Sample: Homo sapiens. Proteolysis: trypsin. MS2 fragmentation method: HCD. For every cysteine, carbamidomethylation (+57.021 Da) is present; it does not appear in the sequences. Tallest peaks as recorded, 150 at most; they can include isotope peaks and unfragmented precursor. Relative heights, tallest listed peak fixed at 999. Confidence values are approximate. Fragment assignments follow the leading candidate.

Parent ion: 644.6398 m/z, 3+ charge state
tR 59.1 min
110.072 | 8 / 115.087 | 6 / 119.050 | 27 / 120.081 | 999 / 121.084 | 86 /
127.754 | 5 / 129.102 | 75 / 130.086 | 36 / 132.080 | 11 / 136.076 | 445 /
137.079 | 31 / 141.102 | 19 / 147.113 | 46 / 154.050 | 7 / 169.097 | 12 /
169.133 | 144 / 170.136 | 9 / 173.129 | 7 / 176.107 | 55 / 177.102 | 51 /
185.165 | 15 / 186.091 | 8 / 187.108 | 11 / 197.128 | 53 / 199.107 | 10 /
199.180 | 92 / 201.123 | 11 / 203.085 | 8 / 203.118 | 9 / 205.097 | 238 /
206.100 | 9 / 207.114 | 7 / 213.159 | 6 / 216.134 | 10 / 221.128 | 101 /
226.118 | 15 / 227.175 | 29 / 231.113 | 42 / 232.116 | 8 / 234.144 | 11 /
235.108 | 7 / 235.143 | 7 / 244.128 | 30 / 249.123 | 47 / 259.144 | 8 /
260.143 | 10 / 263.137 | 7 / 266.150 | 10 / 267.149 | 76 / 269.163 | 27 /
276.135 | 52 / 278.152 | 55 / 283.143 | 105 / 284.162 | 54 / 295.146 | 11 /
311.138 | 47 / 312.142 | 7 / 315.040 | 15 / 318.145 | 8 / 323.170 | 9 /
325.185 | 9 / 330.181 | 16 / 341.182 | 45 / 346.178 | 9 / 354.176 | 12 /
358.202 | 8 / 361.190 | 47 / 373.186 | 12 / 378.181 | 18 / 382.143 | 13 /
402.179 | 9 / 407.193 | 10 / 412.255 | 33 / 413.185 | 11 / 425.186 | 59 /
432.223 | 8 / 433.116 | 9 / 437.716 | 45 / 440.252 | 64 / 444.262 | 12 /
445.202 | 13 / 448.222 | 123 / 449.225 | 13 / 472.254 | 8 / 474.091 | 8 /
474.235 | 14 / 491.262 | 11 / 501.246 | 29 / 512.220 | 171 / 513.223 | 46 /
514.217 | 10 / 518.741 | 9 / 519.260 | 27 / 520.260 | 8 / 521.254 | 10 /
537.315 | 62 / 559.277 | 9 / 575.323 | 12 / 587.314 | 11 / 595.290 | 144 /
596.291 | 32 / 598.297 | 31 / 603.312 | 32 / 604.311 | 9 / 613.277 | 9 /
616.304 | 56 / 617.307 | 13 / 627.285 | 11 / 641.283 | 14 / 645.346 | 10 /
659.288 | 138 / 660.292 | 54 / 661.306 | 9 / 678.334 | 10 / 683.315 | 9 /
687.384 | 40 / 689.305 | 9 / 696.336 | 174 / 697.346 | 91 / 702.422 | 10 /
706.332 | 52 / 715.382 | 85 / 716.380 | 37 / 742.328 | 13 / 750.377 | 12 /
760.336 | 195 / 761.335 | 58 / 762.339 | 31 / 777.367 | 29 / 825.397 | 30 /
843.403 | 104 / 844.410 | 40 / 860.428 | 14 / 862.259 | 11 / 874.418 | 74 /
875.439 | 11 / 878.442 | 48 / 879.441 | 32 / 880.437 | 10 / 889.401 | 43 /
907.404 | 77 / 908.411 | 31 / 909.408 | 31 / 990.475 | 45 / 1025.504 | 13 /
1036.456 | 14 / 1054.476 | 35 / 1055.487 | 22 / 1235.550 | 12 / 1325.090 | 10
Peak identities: 147.11: y1 | 278.15: y2 | 425.19: y3 | 512.22: y4 | 659.29: y5 | 760.34: y6 | 907.40: y7 | 1054.48: y8 | 205.10: b2 | 276.14: b3 | 373.19: b4 | 472.25: b5 | 616.30: b7 | 715.38: b8 | 878.44: b9 | 1025.50: b10 | 129.10: y1-H2O | 130.09: y1-NH3 | 260.14: y2-H2O | 361.19: y3-CH4SO | 448.22: y4-CH4SO | 595.29: y5-CH4SO | 641.28: y5-H2O | 696.34: y6-CH4SO | 742.33: y6-H2O | 843.40: y7-CH4SO | 889.40: y7-H2O | 445.20: y7-H2O^2 | 990.48: y8-CH4SO | 1036.46: y8-H2O | 518.74: y8-H2O^2 | 598.30: b7-H2O | 860.43: b9-H2O | 177.10: a2 | 444.26: a5 | 687.38: a8 | 141.10: int. AP-CO | 169.10: int. AP | 169.13: int. PV-CO | 187.11: int. VS | 197.13: int. PV | 207.11: int. FS-CO | 221.13: int. FT-CO | 226.12: int. GAP | 231.11: int. FT-H2O | 235.11: int. FS | 235.14: int. VY-CO | 244.13: int. VSG | 249.12: int. FT | 263.14: int. VY | 266.15: int. PVS-H2O | 267.15: int. FF-CO | 283.14: int. YF-CO | 284.16: int. PVS | 295.15: int. FF | 311.14: int. YF | 325.19: int. GAPV | 341.18: int. PVSG | 382.14: int. FSM(+15.99) | 407.19: int. SGVY | 440.25: int. PVSGV | 603.31: int. PVSGVY | 120.08: imm. F | 136.08: imm. Y | 121.08: imm. F+i | 137.08: imm. Y+i | 170.14: int. PV-CO+i | 206.10: b2+i | 232.12: int. FT-H2O+i | 312.14: int. YF+i | 449.23: y4-CH4SO+i | 513.22: y4+i | 596.29: y5-CH4SO+i | 604.31: int. PVSGVY+i | 617.31: b7+i | 660.29: y5+i | 697.35: y6-CH4SO+i | 716.38: b8+i | 761.34: y6+i | 762.34: y6+2i | 844.41: y7-CH4SO+i | 879.44: b9+i | 880.44: b9+2i | 908.41: y7+i | 909.41: y7+2i | 1055.49: y8+i
Peptide call: FGAPVSGVYFFTFSM(+15.99)MK
Reliability: secure
Not ruled out: none found
Modified residues: oxidation on M15; Calculated monoisotopic mass: 1930.8998 Da; Precursor mass error: -1.1 ppm; Bonds covered: 14 of 16; Protein: Complement C1q tumor necrosis factor-related protein 3 (C1QTNF3, Q9BXJ4); Protein positions: 155-171; Organism: Homo sapiens; Neutral mass: 1930.898 Da; Order taken from the database: F1-G2, S6-G7